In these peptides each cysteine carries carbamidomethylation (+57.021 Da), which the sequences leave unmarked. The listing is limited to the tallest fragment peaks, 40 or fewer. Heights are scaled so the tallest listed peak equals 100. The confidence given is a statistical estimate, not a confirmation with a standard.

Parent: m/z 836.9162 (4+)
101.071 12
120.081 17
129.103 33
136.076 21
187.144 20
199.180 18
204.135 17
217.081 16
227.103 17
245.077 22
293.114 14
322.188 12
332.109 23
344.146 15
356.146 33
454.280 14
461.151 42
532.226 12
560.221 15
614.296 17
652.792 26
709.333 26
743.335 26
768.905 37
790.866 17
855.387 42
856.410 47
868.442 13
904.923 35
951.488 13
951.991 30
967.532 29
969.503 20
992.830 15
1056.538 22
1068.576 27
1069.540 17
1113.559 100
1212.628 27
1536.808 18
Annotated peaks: 204.135 y2+, 454.280 y4+, 967.532 y9+, 1068.576 y10+, 1536.808 y14+, 768.905 y14++, 652.792 b12++, 709.333 b13++, 790.866 b14++, 855.387 b15++, 904.923 b16++, 129.103 y1-H2O+, 356.146 PEE internal, 101.071 Q immonium, 120.081 F immonium, 136.076 Y immonium
Proposed sequence: KMGEDMHTIGFGIYEVPEELTGQTNIHLGK 90%
Calculated mass: 3343.6217 Da | Backbone bonds with an ion: 9 of 29 | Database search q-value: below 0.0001 | Neutral mass: 3343.636 Da

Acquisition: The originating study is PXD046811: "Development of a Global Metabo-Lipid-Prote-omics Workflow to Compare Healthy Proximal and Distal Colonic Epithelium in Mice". Material from Mus musculus was analysed. Sample conditions: genotype: wild type; health: healthy. enzyme=trypsin. Recorded with HCD fragmentation (instrument: Q Exactive HF-X).